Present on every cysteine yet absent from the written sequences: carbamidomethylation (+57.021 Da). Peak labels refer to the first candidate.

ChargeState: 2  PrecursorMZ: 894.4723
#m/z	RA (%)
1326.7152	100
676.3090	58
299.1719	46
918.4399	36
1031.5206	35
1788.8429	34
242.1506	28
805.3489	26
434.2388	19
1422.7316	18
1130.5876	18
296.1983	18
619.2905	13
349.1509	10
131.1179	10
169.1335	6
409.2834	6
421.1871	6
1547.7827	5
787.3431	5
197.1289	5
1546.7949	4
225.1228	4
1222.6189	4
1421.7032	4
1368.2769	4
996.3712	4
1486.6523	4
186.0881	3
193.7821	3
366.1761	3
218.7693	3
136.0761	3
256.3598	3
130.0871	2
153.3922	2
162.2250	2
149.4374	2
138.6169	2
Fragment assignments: 1326.7152: y13, 676.3090: y7, 299.1719: b3, 918.4399: y9, 1031.5206: y10, 242.1506: b2, 805.3489: y8, 1130.5876: y11, 296.1983: internal-PVV, 619.2905: y6, 349.1509: internal-QGY, 169.1335: internal-PV-CO, 409.2834: internal-PVVI, 421.1871: y4, 787.3431: y8-H2O, 197.1289: internal-PV, 1546.7949: y15, 225.1228: b2-NH3, 186.0881: internal-QG, 136.0761: imm Y, 130.0871: y1-NH3
Candidate sequences:
#1 IQGYPVVIIEGPTGCGK (confidence 99%)
PTMs: only the fixed ones
Calculated mass: 1786.9288 Da
Error: +0.7 ppm
Intensity explained: 78%
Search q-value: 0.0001
From protein: Probable ATP-dependent RNA helicase spindle-E (LOC113498636, A0A7E5W1P0)
Position in protein: 143-159
Protein's organism: Trichoplusia ni

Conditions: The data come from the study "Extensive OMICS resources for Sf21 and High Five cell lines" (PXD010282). Organisms in this study: Spodoptera frugiperda and Trichoplusia ni. Conditions of this sample: strain: High Five; material: cells; extract: tryptic peptides, high pH reversed-phase prefractionated; method: MaxQuant Andromeda peak list, HCD FTMS. The enzyme used for digestion was trypsin. Processing: isotope clusters collapsed and converted to charge 1; other peaks left as measured.